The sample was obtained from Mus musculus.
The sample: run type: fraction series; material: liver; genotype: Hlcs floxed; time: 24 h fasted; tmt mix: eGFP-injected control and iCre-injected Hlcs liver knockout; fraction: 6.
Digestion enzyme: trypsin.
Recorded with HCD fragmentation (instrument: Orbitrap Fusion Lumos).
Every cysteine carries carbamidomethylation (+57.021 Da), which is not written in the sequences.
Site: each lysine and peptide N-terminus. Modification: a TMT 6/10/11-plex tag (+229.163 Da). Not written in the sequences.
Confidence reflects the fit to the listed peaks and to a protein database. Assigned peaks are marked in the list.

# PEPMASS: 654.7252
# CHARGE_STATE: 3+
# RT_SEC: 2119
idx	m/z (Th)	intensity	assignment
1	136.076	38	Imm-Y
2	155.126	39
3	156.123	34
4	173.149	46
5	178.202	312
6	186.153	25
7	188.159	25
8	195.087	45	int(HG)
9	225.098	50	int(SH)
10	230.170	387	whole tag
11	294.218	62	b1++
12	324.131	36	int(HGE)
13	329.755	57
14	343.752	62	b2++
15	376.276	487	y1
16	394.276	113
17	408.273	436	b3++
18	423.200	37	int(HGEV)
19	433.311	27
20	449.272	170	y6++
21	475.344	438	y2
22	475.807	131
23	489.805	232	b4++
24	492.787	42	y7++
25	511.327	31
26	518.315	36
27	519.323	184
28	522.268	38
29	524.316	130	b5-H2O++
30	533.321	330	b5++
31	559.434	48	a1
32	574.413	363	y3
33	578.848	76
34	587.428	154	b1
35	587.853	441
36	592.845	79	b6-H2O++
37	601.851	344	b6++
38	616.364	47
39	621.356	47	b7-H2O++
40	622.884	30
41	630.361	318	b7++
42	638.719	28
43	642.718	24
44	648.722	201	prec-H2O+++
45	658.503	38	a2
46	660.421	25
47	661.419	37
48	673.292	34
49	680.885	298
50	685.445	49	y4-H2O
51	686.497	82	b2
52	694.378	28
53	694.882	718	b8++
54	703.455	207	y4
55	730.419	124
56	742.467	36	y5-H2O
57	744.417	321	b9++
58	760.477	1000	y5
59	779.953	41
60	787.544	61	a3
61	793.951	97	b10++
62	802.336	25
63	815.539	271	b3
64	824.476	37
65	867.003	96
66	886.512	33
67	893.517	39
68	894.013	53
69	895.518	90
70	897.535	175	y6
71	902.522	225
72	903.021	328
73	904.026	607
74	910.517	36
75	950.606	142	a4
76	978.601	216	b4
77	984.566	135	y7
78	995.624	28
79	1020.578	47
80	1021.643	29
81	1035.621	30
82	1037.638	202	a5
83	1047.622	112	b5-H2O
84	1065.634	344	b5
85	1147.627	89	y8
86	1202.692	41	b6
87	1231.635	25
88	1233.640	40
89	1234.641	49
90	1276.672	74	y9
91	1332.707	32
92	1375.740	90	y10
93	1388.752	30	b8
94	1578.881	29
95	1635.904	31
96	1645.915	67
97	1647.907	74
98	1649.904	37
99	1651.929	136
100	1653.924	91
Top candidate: KVEYSHGEVVK
Certainty: firm
Could also be: none close
Modifications: only the fixed ones | Monoisotopic mass: 1961.1554 Da | Matched intensity: 66% | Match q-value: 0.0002